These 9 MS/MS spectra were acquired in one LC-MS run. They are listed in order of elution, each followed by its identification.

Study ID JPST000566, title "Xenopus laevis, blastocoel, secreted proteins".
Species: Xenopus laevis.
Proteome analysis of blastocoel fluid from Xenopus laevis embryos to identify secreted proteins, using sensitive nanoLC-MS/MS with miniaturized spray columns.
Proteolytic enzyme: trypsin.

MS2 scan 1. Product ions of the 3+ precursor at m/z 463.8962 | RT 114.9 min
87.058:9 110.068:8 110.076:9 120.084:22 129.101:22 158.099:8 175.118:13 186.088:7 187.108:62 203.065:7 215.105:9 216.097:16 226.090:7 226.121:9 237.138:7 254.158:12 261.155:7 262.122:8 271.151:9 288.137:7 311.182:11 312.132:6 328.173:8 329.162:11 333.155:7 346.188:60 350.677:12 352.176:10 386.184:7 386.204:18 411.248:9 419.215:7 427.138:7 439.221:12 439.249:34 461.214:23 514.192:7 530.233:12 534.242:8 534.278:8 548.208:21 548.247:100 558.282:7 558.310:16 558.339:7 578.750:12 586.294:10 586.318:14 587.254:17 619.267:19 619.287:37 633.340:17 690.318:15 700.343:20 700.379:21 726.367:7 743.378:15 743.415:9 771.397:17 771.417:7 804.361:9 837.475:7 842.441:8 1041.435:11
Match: RPGQFNAASDGNR
Estimated confidence: 0.99
Runners-up: -
Molecular formula: C56H88N22O20; Protein: Posterior protein-like (post3.S, A0A1L8EPW3); Location: 474-486
Peak annotations:
87.058 9 imm N
110.068 8 ?
110.076 9 ?
120.084 22 imm F
129.101 22 ?
158.099 8 y1-NH3
175.118 13 y1
186.088 7 internal-GQ
187.108 62 ?
203.065 7 internal-SD
215.105 9 ?
216.097 16 ?
226.090 7 ?
226.121 9 ?
237.138 7 b2-NH3
254.158 12 b2
261.155 7 ?
262.122 8 internal-FN
271.151 9 y2-H2O
288.137 7 ?
311.182 11 b3
312.132 6 ?
328.173 8 y3-H2O
329.162 11 y3-NH3
333.155 7 internal-GQF
346.188 60 y3
350.677 12 b6++
352.176 10 ?
386.184 7 ?
386.204 18 b7++
411.248 9 a4
419.215 7 ?
427.138 7 ?
439.221 12 ?
439.249 34 b4
461.214 23 y4
514.192 7 ?
530.233 12 y5-H2O
534.242 8 ?
534.278 8 ?
548.208 21 ?
548.247 100 y5
558.282 7 ?
558.310 16 ?
558.339 7 ?
578.750 12 ?
586.294 10 ?
586.318 14 b5
587.254 17 ?
619.267 19 ?
619.287 37 y6
633.340 17 ?
690.318 15 y7
700.343 20 b6
700.379 21 ?
726.367 7 ?
743.378 15 ?
743.415 9 ?
771.397 17 b7
771.417 7 ?
804.361 9 y8
837.475 7 ?
842.441 8 b8
1041.435 11 ?

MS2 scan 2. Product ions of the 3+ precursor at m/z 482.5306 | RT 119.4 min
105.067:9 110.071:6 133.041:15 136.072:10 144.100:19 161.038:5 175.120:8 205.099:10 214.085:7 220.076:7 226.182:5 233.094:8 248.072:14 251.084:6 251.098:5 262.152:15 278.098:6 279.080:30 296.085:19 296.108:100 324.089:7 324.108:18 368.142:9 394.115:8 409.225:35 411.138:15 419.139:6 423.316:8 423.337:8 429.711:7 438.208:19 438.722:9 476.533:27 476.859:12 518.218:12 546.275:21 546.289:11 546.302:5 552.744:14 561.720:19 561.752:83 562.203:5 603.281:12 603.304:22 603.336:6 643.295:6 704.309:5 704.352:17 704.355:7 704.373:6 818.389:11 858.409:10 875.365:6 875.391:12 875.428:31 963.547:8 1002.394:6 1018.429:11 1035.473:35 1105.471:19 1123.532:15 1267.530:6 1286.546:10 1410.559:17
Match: C(cam)YSC(cam)GNTGHFSR
Estimated confidence: 0.99
Runners-up: -
Molecular formula: C58H84N20O20S2; Protein: Posterior protein-like (post3.S, A0A1L8EPW3); Location: 447-458
Peak annotations:
105.067 9 ?
110.071 6 imm H
133.041 15 a1
136.072 10 ?
144.100 19 ?
161.038 5 ?
175.120 8 y1
205.099 10 ?
214.085 7 ?
220.076 7 internal-SC(cam)-CO
226.182 5 ?
233.094 8 ?
248.072 14 internal-SC(cam)
251.084 6 ?
251.098 5 ?
262.152 15 y2
278.098 6 ?
279.080 30 ?
296.085 19 ?
296.108 100 a2
324.089 7 ?
324.108 18 b2
368.142 9 ?
394.115 8 ?
409.225 35 y3
411.138 15 b3
419.139 6 internal-SC(cam)GN
423.316 8 ?
423.337 8 ?
429.711 7 y8-NH3++
438.208 19 y8++
438.722 9 ?
476.533 27 p-H2O+++
476.859 12 p-NH3+++
518.218 12 y9++
546.275 21 y4
546.289 11 ?
546.302 5 ?
552.744 14 y10-H2O++
561.720 19 ?
561.752 83 y10++
562.203 5 ?
603.281 12 ?
603.304 22 y5
603.336 6 ?
643.295 6 y11++
704.309 5 ?
704.352 17 y6
704.355 7 ?
704.373 6 ?
818.389 11 y7
858.409 10 y8-NH3
875.365 6 ?
875.391 12 ?
875.428 31 y8
963.547 8 ?
1002.394 6 ?
1018.429 11 y9-NH3
1035.473 35 y9
1105.471 19 y10-NH3
1123.532 15 ?
1267.530 6 y11-H2O
1286.546 10 ?
1410.559 17 ?

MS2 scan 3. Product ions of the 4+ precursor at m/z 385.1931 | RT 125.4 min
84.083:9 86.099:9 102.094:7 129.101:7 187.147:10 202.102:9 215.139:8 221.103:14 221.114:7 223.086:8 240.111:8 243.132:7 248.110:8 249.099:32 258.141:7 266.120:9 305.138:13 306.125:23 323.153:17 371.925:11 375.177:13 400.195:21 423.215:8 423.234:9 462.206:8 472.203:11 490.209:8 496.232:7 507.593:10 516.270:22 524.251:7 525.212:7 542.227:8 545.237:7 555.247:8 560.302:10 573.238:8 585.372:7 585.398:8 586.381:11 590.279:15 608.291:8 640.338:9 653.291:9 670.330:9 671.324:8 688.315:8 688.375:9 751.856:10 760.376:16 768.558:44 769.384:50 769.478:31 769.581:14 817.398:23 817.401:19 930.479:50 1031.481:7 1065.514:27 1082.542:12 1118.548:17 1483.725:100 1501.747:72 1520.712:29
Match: QHGPSTLEQHFEK
Estimated confidence: 0.99
Runners-up: -
Molecular formula: C67H100N20O22
Peak annotations:
84.083 9 imm K-NH3
86.099 9 imm L/I
102.094 7 ?
129.101 7 y1-H2O
187.147 10 ?
202.102 9 ?
215.139 8 ?
221.103 14 ?
221.114 7 ?
223.086 8 ?
240.111 8 ?
243.132 7 ?
248.110 8 b2-H2O
249.099 32 b2-NH3
258.141 7 y2-H2O
266.120 9 b2
305.138 13 b3-H2O
306.125 23 b3-NH3
323.153 17 b3
371.925 11 ?
375.177 13 ?
400.195 21 y6-H2O++
423.215 8 y3
423.234 9 ?
462.206 8 ?
472.203 11 ?
490.209 8 b5-NH3
496.232 7 ?
507.593 10 ?
516.270 22 y8++
524.251 7 ?
525.212 7 ?
542.227 8 ?
545.237 7 ?
555.247 8 ?
560.302 10 y4
573.238 8 ?
585.372 7 ?
585.398 8 ?
586.381 11 ?
590.279 15 b6-H2O
608.291 8 b6
640.338 9 ?
653.291 9 ?
670.330 9 y5-H2O
671.324 8 y5-NH3
688.315 8 y5
688.375 9 ?
751.856 10 ?
760.376 16 ?
768.558 44 ?
769.384 50 p++
769.478 31 ?
769.581 14 ?
817.398 23 y6
817.401 19 ?
930.479 50 y7
1031.481 7 y8
1065.514 27 ?
1082.542 12 ?
1118.548 17 y9
1483.725 100 ?
1501.747 72 ?
1520.712 29 ?

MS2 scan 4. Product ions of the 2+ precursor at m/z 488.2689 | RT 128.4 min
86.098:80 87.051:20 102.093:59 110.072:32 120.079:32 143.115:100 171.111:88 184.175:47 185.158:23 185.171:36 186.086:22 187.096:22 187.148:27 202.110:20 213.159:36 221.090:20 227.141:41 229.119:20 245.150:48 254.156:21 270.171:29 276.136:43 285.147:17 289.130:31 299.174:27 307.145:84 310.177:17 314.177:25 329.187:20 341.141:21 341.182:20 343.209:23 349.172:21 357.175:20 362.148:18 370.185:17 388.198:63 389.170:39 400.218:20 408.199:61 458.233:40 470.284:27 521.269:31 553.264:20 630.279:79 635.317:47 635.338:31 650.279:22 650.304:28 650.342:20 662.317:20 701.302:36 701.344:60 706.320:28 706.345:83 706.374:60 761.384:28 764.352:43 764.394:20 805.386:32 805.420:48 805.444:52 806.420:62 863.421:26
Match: AVVANLTC(cam)K
Estimated confidence: 0.99
Runners-up: -
Molecular formula: C41H74N12O13S
Peak annotations:
86.098 80 imm L/I
87.051 20 ?
102.093 59 ?
110.072 32 ?
120.079 32 ?
143.115 100 a2
171.111 88 b2
184.175 47 ?
185.158 23 ?
185.171 36 ?
186.086 22 ?
187.096 22 ?
187.148 27 ?
202.110 20 ?
213.159 36 ?
221.090 20 ?
227.141 41 ?
229.119 20 ?
245.150 48 ?
254.156 21 ?
270.171 29 b3
276.136 43 ?
285.147 17 ?
289.130 31 y2-H2O
299.174 27 internal-ANL
307.145 84 y2
310.177 17 ?
314.177 25 ?
329.187 20 ?
341.141 21 ?
341.182 20 ?
343.209 23 ?
349.172 21 ?
357.175 20 ?
362.148 18 ?
370.185 17 ?
388.198 63 ?
389.170 39 ?
400.218 20 internal-ANLT
408.199 61 y3
458.233 40 ?
470.284 27 ?
521.269 31 y4
553.264 20 ?
630.279 79 ?
635.317 47 y5
635.338 31 ?
650.279 22 ?
650.304 28 ?
650.342 20 ?
662.317 20 ?
701.302 36 ?
701.344 60 ?
706.320 28 ?
706.345 83 y6
706.374 60 ?
761.384 28 ?
764.352 43 ?
764.394 20 ?
805.386 32 ?
805.420 48 y7
805.444 52 ?
806.420 62 ?
863.421 26 ?
Probable co-eluting peptide: IVNPDQYK (2+, m/z 488.76): b2 213.159, y2 310.177, y4 553.264, y5 650.304, y6 764.352, y7 863.421

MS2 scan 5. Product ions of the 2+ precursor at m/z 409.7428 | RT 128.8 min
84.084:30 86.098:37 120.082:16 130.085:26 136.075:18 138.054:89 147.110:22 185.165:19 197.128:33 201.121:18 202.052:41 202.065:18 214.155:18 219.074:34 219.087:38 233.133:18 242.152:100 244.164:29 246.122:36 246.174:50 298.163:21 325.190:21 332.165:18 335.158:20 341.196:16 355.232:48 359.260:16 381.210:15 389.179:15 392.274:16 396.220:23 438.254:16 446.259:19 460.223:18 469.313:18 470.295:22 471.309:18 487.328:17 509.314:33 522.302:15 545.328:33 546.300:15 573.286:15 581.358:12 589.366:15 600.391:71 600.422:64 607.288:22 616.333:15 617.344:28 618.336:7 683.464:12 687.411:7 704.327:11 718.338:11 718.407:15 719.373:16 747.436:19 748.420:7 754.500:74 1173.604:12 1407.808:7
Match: AM(ox)IQIVK
Estimated confidence: 0.90
Runners-up: -
Molecular formula: C36H67N9O10S
Peak annotations:
84.084 30 ?
86.098 37 imm L/I
120.082 16 ?
130.085 26 y1-NH3
136.075 18 ?
138.054 89 ?
147.110 22 y1
185.165 19 ?
197.128 33 ?
201.121 18 ?
202.052 41 ?
202.065 18 ?
214.155 18 ?
219.074 34 b2
219.087 38 ?
233.133 18 ?
242.152 100 ?
244.164 29 y4++
246.122 36 ?
246.174 50 y2
298.163 21 ?
325.190 21 ?
332.165 18 b3
335.158 20 ?
341.196 16 ?
355.232 48 internal-IQI
359.260 16 y3
381.210 15 ?
389.179 15 internal-M(ox)IQ
392.274 16 ?
396.220 23 b4-CH4SO
438.254 16 ?
446.259 19 ?
460.223 18 b4
469.313 18 y4-H2O
470.295 22 y4-NH3
471.309 18 ?
487.328 17 y4
509.314 33 ?
522.302 15 ?
545.328 33 ?
546.300 15 ?
573.286 15 b5
581.358 12 ?
589.366 15 ?
600.391 71 ?
600.422 64 y5
607.288 22 ?
616.333 15 ?
617.344 28 ?
618.336 7 ?
683.464 12 ?
687.411 7 ?
704.327 11 ?
718.338 11 ?
718.407 15 ?
719.373 16 ?
747.436 19 y6
748.420 7 ?
754.500 74 ?
1173.604 12 ?
1407.808 7 ?

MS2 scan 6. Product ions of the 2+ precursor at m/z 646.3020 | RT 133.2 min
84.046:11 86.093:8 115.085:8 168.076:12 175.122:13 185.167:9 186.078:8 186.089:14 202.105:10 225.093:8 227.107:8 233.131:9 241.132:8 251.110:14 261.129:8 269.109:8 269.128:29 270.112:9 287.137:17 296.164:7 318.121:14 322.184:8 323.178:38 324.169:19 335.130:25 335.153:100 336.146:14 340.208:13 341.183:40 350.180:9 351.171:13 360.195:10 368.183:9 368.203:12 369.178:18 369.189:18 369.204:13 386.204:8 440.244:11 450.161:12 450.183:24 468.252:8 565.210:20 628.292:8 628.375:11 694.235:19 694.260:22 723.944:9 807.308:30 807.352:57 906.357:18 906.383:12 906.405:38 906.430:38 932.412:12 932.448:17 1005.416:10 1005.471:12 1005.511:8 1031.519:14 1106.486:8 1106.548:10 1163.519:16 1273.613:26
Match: QGTVVIEDDC(cam)R
Estimated confidence: 0.99
Runners-up: -
Molecular formula: C51H86N16O21S
Peak annotations:
84.046 11 imm E-H2O
86.093 8 ?
115.085 8 ?
168.076 12 b2-H2O
175.122 13 y1
185.167 9 ?
186.078 8 ?
186.089 14 b2
202.105 10 ?
225.093 8 ?
227.107 8 ?
233.131 9 ?
241.132 8 ?
251.110 14 ?
261.129 8 ?
269.109 8 ?
269.128 29 b3-H2O
270.112 9 b3-NH3
287.137 17 b3
296.164 7 ?
318.121 14 y2-NH3
322.184 8 ?
323.178 38 ?
324.169 19 ?
335.130 25 ?
335.153 100 y2
336.146 14 ?
340.208 13 ?
341.183 40 ?
350.180 9 ?
351.171 13 ?
360.195 10 ?
368.183 9 ?
368.203 12 b4-H2O
369.178 18 b4-NH3
369.189 18 ?
369.204 13 ?
386.204 8 b4
440.244 11 ?
450.161 12 ?
450.183 24 y3
468.252 8 b5-NH3
565.210 20 y4
628.292 8 ?
628.375 11 ?
694.235 19 y5
694.260 22 ?
723.944 9 ?
807.308 30 ?
807.352 57 y6
906.357 18 ?
906.383 12 ?
906.405 38 y7
906.430 38 ?
932.412 12 ?
932.448 17 ?
1005.416 10 ?
1005.471 12 y8
1005.511 8 ?
1031.519 14 ?
1106.486 8 ?
1106.548 10 y9
1163.519 16 y10
1273.613 26 ?

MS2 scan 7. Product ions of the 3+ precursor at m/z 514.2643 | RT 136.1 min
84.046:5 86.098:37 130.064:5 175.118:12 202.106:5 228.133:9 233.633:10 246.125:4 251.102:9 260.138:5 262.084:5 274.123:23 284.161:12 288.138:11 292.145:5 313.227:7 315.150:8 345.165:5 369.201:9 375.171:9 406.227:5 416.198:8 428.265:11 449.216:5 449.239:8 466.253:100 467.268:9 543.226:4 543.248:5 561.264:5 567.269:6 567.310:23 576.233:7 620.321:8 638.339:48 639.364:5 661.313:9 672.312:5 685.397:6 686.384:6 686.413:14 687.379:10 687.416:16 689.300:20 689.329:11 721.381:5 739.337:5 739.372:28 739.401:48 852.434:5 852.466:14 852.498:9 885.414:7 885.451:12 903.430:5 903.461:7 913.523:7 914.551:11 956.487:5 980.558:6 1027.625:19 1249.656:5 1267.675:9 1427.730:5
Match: IC(cam)TWQITATPGHR
Estimated confidence: 0.99
Runners-up: -
Molecular formula: C67H105N21O19S
Peak annotations:
84.046 5 imm Q-NH3
86.098 37 imm L/I
130.064 5 ?
175.118 12 y1
202.106 5 ?
228.133 9 ?
233.633 10 y4++
246.125 4 a2
251.102 9 ?
260.138 5 internal-TW-CO
262.084 5 internal-C(cam)T
274.123 23 b2
284.161 12 y5++
288.138 11 internal-TW
292.145 5 internal-PGH
313.227 7 ?
315.150 8 internal-WQ
345.165 5 ?
369.201 9 y3
375.171 9 b3
406.227 5 ?
416.198 8 internal-TWQ
428.265 11 ?
449.216 5 y4-NH3
449.239 8 ?
466.253 100 y4
467.268 9 ?
543.226 4 ?
543.248 5 b4-H2O
561.264 5 b4
567.269 6 ?
567.310 23 y5
576.233 7 internal-C(cam)TWQ
620.321 8 y6-H2O
638.339 48 y6
639.364 5 ?
661.313 9 a5
672.312 5 ?
685.397 6 ?
686.384 6 ?
686.413 14 ?
687.379 10 ?
687.416 16 ?
689.300 20 b5
689.329 11 ?
721.381 5 y7-H2O
739.337 5 ?
739.372 28 y7
739.401 48 ?
852.434 5 ?
852.466 14 y8
852.498 9 ?
885.414 7 b7-H2O
885.451 12 ?
903.430 5 b7
903.461 7 ?
913.523 7 ?
914.551 11 ?
956.487 5 b8-H2O
980.558 6 y9
1027.625 19 ?
1249.656 5 y11-H2O
1267.675 9 y11
1427.730 5 y12

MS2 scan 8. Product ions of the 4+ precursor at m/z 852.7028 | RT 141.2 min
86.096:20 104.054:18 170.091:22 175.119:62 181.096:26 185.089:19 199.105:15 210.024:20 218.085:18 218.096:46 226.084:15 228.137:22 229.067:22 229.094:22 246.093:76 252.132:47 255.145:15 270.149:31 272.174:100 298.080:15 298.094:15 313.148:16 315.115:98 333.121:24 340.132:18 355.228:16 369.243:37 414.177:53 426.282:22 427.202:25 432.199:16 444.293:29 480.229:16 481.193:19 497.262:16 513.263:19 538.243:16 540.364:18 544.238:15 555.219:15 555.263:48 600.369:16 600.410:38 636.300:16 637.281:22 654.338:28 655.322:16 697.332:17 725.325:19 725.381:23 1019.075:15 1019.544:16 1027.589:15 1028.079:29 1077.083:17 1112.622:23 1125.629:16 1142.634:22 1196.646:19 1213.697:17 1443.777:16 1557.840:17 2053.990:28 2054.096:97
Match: NMSVVPSAGNQVAVPTALNNMVAPVSGSDVGIRR
Estimated confidence: 0.90
Runners-up: -
Molecular formula: C143H243N45O47S2
Peak annotations:
86.096 20 imm L/I
104.054 18 imm M
170.091 22 ?
175.119 62 y1
181.096 26 ?
185.089 19 ?
199.105 15 ?
210.024 20 ?
218.085 18 ?
218.096 46 a2
226.084 15 ?
228.137 22 internal-QV
229.067 22 b2-NH3
229.094 22 internal-NN
246.093 76 b2
252.132 47 internal-PTA-H2O
255.145 15 ?
270.149 31 internal-PTA
272.174 100 ?
298.080 15 ?
298.094 15 ?
313.148 16 internal-PSAG
315.115 98 b3-H2O
333.121 24 b3
340.132 18 ?
355.228 16 ?
369.243 37 ?
414.177 53 b4-H2O
426.282 22 internal-VGIR
427.202 25 internal-PSAGN
432.199 16 b4
444.293 29 y3
480.229 16 ?
481.193 19 ?
497.262 16 ?
513.263 19 b5-H2O
538.243 16 ?
540.364 18 ?
544.238 15 ?
555.219 15 ?
555.263 48 internal-PSAGNQ
600.369 16 ?
600.410 38 y5
636.300 16 ?
637.281 22 ?
654.338 28 ?
655.322 16 ?
697.332 17 b7-H2O
725.325 19 ?
725.381 23 ?
1019.075 15 y20-NH3++
1019.544 16 ?
1027.589 15 y10-H2O
1028.079 29 ?
1077.083 17 y21++
1112.622 23 y22++
1125.629 16 y11-NH3
1142.634 22 y11
1196.646 19 y12-NH3
1213.697 17 y12
1443.777 16 y14
1557.840 17 y15
2053.990 28 ?
2054.096 97 y20

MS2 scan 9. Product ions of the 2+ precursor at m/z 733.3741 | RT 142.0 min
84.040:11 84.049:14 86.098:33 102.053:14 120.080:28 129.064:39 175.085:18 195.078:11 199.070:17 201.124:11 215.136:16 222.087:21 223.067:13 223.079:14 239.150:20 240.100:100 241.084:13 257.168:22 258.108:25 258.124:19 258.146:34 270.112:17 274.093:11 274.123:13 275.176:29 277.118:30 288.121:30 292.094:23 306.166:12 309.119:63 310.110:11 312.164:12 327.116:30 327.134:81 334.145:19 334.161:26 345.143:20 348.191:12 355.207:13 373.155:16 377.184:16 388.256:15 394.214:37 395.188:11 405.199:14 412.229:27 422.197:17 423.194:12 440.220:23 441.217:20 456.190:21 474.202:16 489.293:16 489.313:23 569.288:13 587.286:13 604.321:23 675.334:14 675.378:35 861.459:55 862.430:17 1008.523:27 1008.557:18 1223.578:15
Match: EQSLFWADTIQK
Estimated confidence: 0.99
Runners-up: -
Molecular formula: C67H100N16O21
Peak annotations:
84.040 11 ?
84.049 14 ?
86.098 33 imm L/I
102.053 14 a1
120.080 28 imm F
129.064 39 ?
175.085 18 ?
195.078 11 ?
199.070 17 ?
201.124 11 internal-SL
215.136 16 ?
222.087 21 ?
223.067 13 ?
223.079 14 ?
239.150 20 ?
240.100 100 b2-H2O
241.084 13 b2-NH3
257.168 22 y2-H2O
258.108 25 b2
258.124 19 internal-WA
258.146 34 y2-NH3
270.112 17 internal-ADT-H2O
274.093 11 ?
274.123 13 ?
275.176 29 y2
277.118 30 ?
288.121 30 internal-ADT
292.094 23 ?
306.166 12 internal-FW-CO
309.119 63 ?
310.110 11 ?
312.164 12 ?
327.116 30 ?
327.134 81 b3-H2O
334.145 19 ?
334.161 26 internal-FW
345.143 20 b3
348.191 12 internal-SLF
355.207 13 ?
373.155 16 internal-WAD
377.184 16 ?
388.256 15 y3
394.214 37 ?
395.188 11 ?
405.199 14 internal-FWA
412.229 27 ?
422.197 17 ?
423.194 12 ?
440.220 23 b4-H2O
441.217 20 b4-NH3
456.190 21 ?
474.202 16 internal-WADT
489.293 16 ?
489.313 23 y4
569.288 13 ?
587.286 13 b5-H2O
604.321 23 y5
675.334 14 ?
675.378 35 y6
861.459 55 y7
862.430 17 b7
1008.523 27 y8
1008.557 18 ?
1223.578 15 ?